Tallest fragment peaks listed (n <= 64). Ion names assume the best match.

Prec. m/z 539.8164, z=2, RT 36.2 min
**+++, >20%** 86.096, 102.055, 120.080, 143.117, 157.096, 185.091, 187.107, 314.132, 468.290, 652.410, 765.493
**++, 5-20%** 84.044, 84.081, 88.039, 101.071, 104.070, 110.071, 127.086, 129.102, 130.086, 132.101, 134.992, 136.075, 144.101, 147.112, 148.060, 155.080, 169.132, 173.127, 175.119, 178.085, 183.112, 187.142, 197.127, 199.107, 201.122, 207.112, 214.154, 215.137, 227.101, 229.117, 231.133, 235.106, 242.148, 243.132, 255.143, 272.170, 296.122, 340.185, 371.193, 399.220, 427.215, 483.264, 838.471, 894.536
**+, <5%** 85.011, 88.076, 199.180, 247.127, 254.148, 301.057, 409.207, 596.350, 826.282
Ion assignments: y1 +R = 175.119, y2 +P = 272.170, y4 +PV = 468.290, y6 +LA = 652.410, y7 +L = 765.493, y8 +E = 894.536, b2 +SP = 185.091, b3 +E = 314.132, b4 +L = 427.215, y2-NH3 = 255.143, b3-H2O = 296.122, b4-H2O = 409.207, a2 = 157.096, a4 = 399.220, internal PV-CO = 169.132, internal PV = 197.127, internal PE-CO = 199.107, internal EL-CO = 215.137, internal PE = 227.101, internal EL = 243.132, internal PEL = 340.185, E-H2O immonium = 84.044, L/I immonium = 86.096, E immonium = 102.055
Ranking:
1) SPELLAPVPR (0.99)
Elemental formula: C49H83N13O14
Calculated monoisotopic mass: 1077.6182 Da
Precursor mass error: +0.0 ppm
Bonds covered: 6 of 9
Measured neutral mass: 1077.618 Da
Order not fixed by the main ion series: S1-P2, L5-A6, P7-V8

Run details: Recorded for this sample: genotype: wild type; material: lung. Peptides were generated by digestion with trypsin. Method used for fragmentation: HCD.